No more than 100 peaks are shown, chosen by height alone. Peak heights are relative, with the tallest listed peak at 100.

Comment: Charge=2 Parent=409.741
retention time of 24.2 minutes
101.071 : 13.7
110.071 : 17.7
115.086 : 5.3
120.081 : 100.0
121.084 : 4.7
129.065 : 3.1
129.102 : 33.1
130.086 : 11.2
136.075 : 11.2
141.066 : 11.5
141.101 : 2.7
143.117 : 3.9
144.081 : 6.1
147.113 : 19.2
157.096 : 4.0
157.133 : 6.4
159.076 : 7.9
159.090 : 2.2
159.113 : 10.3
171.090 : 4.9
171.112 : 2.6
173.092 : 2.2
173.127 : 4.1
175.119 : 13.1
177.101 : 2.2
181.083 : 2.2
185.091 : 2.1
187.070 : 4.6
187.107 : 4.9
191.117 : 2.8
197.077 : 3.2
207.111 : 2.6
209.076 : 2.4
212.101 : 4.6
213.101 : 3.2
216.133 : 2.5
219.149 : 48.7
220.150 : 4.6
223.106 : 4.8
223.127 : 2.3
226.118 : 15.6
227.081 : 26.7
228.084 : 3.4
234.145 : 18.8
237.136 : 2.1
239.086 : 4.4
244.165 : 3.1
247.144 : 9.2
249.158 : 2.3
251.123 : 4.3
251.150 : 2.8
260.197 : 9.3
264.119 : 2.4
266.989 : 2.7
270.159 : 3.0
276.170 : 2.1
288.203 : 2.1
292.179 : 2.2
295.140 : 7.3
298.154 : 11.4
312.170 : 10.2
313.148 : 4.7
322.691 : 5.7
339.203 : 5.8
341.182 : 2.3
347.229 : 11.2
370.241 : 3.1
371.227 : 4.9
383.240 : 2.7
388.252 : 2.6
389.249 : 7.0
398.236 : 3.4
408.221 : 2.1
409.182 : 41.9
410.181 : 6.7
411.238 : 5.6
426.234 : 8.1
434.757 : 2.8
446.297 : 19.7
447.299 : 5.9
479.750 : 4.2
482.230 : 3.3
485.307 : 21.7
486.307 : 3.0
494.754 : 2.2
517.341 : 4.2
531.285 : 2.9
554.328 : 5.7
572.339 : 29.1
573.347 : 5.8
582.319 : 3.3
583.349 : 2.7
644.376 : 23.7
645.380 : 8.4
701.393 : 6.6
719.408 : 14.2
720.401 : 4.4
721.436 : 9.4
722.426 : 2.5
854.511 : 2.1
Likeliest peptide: VFSPQLK (confidence 99%)
Modifications: none; Formula: C39H63N9O10; Matched intensity: 44%; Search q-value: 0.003; Order taken from the database: none
Ions assigned:
- 147.113: y1
- 260.197: y2
- 388.252: y3
- 485.307: y4
- 572.339: y5
- 719.408: y6
- 247.144: b2
- 129.102: y1-H2O
- 130.086: y1-NH3
- 371.227: y3-NH3
- 554.328: y5-H2O
- 701.393: y6-H2O
- 219.149: a2
- 295.140: internal SPQ-H2O
- 313.148: internal SPQ
- 339.203: internal PQL
- 426.234: internal SPQL
- 101.071: imm Q
- 120.081: imm F
- 121.084: imm F M+1
- 220.150: a2 M+1
- 486.307: y4 M+1
- 573.347: y5 M+1

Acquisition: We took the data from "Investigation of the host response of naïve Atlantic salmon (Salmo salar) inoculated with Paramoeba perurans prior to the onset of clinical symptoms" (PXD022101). Organism: Salmo salar. Naive Atlantic salmon were challenged with the amoeba Paramoeba perurans, the cause of amoebic gill disease, and gill and serum were sampled from unchallenged controls and at 2, 3, 4, 7, 9, 11 and 14 days post-inoculation (four fish per timepoint). Label-free proteomics compared each timepoint with naive controls to characterise the early host immune response. This deposit holds serum runs only. Conditions of this sample: material: blood serum. The sample was digested using trypsin. The fragmentation method was HCD, and the measurements were made on Q Exactive.